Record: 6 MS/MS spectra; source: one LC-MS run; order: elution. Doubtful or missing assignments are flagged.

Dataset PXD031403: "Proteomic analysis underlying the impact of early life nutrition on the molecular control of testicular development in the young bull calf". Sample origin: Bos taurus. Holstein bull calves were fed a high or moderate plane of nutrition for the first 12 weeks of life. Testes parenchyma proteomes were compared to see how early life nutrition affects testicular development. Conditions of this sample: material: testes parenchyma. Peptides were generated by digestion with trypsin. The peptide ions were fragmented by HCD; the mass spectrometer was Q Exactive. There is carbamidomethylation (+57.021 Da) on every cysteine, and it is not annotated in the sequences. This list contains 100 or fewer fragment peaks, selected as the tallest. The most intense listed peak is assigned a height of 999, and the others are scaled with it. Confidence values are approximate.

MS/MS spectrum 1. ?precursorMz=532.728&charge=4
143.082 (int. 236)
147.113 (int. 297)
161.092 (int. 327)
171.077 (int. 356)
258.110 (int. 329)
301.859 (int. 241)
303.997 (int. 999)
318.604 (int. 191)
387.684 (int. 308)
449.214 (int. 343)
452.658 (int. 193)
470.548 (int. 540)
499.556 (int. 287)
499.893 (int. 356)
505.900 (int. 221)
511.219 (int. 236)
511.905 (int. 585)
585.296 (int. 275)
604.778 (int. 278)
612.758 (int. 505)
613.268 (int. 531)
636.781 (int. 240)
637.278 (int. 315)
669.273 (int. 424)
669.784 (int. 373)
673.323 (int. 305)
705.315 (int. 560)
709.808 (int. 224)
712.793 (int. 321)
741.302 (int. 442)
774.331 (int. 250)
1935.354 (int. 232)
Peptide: none found

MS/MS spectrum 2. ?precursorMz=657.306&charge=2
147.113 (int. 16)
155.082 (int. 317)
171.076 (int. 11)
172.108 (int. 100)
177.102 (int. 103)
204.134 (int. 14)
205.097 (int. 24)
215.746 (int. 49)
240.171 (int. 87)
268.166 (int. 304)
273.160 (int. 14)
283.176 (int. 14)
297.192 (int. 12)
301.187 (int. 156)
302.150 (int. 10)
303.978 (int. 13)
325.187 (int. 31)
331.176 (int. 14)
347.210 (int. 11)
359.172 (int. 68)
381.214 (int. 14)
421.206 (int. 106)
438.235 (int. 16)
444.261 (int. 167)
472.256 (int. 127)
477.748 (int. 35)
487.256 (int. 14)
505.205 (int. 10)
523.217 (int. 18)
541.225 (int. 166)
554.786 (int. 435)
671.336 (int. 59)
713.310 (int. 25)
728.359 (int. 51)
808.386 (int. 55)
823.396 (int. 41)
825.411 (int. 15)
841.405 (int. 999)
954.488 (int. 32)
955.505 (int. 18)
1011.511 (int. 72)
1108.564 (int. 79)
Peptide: unidentified

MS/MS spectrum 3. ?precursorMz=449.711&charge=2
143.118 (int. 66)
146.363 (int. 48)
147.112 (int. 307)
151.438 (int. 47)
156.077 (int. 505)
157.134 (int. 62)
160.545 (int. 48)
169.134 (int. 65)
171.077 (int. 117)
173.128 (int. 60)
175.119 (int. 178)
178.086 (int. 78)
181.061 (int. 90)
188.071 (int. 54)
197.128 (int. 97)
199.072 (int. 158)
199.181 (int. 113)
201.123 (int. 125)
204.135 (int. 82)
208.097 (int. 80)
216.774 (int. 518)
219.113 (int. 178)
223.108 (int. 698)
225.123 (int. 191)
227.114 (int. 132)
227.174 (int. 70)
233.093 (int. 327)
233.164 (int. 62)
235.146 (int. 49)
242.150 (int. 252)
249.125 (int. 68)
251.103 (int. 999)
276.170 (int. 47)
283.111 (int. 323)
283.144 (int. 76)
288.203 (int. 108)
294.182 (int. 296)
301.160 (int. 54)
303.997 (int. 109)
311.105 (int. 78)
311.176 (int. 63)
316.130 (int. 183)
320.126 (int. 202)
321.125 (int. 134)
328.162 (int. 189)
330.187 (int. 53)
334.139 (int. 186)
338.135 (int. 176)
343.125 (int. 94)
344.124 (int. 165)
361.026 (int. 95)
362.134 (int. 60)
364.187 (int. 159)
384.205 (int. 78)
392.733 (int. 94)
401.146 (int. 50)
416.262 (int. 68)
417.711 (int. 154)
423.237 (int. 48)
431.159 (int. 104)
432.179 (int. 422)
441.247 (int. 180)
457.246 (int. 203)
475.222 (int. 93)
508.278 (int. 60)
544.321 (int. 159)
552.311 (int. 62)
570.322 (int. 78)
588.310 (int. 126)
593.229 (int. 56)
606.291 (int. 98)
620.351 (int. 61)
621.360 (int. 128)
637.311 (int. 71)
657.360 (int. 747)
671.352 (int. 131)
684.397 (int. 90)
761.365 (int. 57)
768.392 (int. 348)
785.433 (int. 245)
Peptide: unknown

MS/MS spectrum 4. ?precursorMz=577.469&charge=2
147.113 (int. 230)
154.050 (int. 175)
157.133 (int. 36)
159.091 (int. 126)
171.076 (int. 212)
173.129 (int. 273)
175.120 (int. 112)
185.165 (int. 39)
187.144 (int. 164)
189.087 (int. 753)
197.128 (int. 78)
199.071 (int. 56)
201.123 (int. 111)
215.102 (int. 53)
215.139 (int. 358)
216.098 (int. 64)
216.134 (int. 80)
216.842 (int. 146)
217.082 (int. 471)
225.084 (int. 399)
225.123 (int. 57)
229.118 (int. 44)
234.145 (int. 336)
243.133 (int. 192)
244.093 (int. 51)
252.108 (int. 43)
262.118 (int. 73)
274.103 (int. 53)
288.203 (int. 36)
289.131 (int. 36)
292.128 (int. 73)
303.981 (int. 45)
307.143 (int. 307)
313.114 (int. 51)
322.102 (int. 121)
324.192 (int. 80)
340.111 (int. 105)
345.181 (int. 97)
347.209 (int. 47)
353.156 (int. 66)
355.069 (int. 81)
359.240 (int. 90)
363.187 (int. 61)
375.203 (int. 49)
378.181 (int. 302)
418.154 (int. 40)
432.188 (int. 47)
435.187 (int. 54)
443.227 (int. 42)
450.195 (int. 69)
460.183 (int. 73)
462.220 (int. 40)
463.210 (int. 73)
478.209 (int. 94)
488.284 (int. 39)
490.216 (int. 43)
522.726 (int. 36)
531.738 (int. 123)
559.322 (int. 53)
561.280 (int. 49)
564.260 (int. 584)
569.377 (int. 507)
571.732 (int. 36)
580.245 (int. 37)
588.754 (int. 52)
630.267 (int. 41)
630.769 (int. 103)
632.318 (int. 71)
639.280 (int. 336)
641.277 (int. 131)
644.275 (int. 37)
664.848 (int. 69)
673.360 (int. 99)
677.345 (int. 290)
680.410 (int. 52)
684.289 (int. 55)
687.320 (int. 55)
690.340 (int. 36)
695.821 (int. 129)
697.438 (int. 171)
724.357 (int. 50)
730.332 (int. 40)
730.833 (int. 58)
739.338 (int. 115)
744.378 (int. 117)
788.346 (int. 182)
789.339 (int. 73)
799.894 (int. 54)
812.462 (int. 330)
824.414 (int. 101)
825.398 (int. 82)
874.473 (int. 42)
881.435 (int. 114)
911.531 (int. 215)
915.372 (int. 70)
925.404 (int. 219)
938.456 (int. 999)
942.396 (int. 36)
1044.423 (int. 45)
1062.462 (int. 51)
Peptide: unidentified
A peptide near this m/z would explain some peaks: SEGGFIWACK/2 at m/z 577.77, with y1 147.113, b2 217.082, b3 274.103, y2 307.143, y3 378.181, y4 564.260, y5 677.345, y6 824.414, y7 881.435, y8 938.456

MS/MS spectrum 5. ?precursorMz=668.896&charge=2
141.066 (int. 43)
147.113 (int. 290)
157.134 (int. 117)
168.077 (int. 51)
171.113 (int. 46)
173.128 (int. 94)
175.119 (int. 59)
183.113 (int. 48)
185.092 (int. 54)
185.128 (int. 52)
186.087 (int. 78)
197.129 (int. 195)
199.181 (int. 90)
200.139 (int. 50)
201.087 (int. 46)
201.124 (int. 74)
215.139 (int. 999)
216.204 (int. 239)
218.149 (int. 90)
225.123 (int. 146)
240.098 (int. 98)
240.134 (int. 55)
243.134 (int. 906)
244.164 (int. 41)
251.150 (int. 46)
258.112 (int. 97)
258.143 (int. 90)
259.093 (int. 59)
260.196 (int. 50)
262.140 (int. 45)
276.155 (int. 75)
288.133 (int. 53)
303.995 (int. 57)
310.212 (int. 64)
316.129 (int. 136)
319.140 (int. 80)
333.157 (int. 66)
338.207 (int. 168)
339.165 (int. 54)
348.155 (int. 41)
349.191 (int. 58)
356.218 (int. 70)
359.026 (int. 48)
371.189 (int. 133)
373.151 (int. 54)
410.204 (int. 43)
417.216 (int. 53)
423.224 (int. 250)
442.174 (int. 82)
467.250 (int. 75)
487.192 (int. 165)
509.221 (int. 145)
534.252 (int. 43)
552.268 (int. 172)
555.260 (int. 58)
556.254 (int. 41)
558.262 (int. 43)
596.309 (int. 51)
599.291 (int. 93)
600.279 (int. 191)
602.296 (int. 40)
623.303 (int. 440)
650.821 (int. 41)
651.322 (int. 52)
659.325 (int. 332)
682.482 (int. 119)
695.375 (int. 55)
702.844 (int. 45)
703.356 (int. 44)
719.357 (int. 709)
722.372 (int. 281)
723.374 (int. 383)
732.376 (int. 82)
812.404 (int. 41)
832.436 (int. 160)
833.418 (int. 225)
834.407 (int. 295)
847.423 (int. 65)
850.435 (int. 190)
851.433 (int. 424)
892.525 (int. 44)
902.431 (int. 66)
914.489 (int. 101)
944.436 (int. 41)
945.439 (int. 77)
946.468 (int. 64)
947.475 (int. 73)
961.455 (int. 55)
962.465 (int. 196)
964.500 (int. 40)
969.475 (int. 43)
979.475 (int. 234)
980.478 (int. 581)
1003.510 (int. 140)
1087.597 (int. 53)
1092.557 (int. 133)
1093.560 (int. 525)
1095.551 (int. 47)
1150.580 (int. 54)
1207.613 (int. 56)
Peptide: SPEQNVPVILLK
Match confidence: 0.25
Other contenders: none
Labelled peaks: {"y1": 147.113, "b2": 185.092, "y2": 260.196, "y6": 682.482, "b8-H2O": 833.418, "b8-NH3": 834.407, "b8": 851.433, "b9-NH3": 947.475, "b9": 964.500}
Likely also present: ELLEQVAEFEK/2 at m/z 667.85, with b2 243.134, y2 276.155, b3 356.218, y3 423.224, y4 552.268, y5 623.303, y6 722.372, y7 850.435, y8 979.475, y9 1092.557

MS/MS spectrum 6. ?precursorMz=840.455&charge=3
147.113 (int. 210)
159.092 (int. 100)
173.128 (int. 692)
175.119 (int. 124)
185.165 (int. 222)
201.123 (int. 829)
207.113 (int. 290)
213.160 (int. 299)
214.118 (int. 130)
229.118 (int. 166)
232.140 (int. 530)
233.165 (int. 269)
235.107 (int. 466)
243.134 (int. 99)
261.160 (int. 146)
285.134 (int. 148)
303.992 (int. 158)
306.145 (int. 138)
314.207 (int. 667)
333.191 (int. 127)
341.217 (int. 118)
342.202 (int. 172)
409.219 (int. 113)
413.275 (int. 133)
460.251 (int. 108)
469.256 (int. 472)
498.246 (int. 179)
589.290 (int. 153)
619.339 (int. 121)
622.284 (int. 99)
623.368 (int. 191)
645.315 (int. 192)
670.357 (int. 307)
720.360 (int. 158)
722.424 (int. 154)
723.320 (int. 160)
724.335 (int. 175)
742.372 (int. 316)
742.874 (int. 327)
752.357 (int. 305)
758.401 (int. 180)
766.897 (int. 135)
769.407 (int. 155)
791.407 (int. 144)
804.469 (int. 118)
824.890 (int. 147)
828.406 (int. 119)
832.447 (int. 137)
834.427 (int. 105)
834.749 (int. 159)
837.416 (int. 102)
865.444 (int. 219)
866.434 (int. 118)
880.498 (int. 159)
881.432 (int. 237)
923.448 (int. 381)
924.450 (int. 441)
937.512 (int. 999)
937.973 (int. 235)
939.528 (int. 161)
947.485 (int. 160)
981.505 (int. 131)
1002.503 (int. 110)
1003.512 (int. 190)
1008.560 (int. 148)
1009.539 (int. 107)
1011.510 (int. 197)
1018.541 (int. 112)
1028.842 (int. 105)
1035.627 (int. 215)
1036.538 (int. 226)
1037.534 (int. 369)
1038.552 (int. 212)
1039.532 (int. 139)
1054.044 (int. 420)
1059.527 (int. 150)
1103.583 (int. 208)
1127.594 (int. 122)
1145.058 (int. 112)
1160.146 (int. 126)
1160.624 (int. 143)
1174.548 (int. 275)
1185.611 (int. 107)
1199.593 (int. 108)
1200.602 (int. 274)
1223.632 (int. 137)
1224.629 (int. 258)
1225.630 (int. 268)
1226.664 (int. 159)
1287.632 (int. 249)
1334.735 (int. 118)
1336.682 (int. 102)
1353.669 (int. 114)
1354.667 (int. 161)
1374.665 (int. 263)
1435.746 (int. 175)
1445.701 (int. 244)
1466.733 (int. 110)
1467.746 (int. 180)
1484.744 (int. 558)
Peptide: none found
A peptide near this m/z would explain some peaks: YAASSYLSLTSSDWK/2 at m/z 839.90, with y1 147.113, b2 235.107, b3 306.145, y2 333.191, y5 622.284, y8 923.448, y9 1036.538, y10 1199.593